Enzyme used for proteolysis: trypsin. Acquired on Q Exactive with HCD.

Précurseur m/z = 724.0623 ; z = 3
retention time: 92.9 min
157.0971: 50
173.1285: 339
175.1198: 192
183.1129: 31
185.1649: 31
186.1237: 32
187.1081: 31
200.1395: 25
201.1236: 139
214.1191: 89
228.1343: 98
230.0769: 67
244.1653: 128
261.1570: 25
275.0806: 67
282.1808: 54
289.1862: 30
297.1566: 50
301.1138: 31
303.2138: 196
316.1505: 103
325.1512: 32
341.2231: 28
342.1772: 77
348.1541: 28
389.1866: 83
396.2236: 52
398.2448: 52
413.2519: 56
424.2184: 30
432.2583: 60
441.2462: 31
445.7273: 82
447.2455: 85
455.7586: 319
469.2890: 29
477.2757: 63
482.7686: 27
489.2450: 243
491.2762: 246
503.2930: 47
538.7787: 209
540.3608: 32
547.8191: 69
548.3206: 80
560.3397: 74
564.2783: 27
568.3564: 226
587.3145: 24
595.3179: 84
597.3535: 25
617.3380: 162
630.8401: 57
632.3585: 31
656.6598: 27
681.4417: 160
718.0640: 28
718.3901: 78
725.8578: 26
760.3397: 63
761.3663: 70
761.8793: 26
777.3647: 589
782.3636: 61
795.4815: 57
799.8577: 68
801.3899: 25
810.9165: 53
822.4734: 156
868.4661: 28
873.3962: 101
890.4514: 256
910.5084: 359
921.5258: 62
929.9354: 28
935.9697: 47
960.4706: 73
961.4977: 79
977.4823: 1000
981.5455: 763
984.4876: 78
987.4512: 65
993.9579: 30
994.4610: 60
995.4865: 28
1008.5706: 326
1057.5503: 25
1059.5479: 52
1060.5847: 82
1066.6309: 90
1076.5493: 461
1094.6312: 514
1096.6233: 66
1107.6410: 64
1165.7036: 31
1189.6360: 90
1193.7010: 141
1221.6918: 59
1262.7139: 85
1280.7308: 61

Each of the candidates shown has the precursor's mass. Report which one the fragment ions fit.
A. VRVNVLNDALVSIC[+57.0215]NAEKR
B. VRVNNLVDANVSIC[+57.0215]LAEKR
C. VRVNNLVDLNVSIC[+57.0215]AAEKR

Answer: A
Matches among the b and y ions: 31 for A, 14 for B and 11 for C.

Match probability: 0.99
Explained peaks:
m/z 175.1198: y1
m/z 303.2138: y2
m/z 432.2583: y3
m/z 503.2930: y4
m/z 617.3380: y5
m/z 777.3647: y6
m/z 389.1866: y6²⁺
m/z 890.4514: y7
m/z 445.7273: y7²⁺
m/z 977.4823: y8
m/z 489.2450: y8²⁺
m/z 1076.5493: y9
m/z 538.7787: y9²⁺
m/z 1189.6360: y10
m/z 595.3179: y10²⁺
m/z 630.8401: y11²⁺
m/z 469.2890: b4
m/z 568.3564: b5
m/z 681.4417: b6
m/z 341.2231: b6²⁺
m/z 795.4815: b7
m/z 398.2448: b7²⁺
m/z 910.5084: b8
m/z 455.7586: b8²⁺
m/z 981.5455: b9
m/z 491.2762: b9²⁺
m/z 1094.6312: b10
m/z 547.8191: b10²⁺
m/z 1193.7010: b11
m/z 597.3535: b11²⁺
m/z 1280.7308: b12
m/z 760.3397: y6-NH3
m/z 447.2455: b8-NH3²⁺
m/z 482.7686: b9-NH3²⁺
m/z 1262.7139: b12-H2O
m/z 632.3585: b12-NH3²⁺
m/z 540.3608: a5
m/z 1066.6309: a10
m/z 1165.7036: a11
m/z 718.0640: parent-H2O³⁺
m/z 718.3901: parent-NH3³⁺
m/z 173.1285: internal-SI-CO
m/z 183.1129: internal-SI-H2O
m/z 186.1237: internal-VN-CO
m/z 187.1081: internal-VS
m/z 200.1395: internal-LN-CO
m/z 201.1236: internal-SI
m/z 214.1191: internal-VN
m/z 228.1343: internal-LN
m/z 230.0769: internal-ND
m/z 275.0806: internal-C[+57.0215]N
m/z 301.1138: internal-NDA
m/z 441.2462: internal-NVLN
m/z 548.3206: b10²⁺ M+1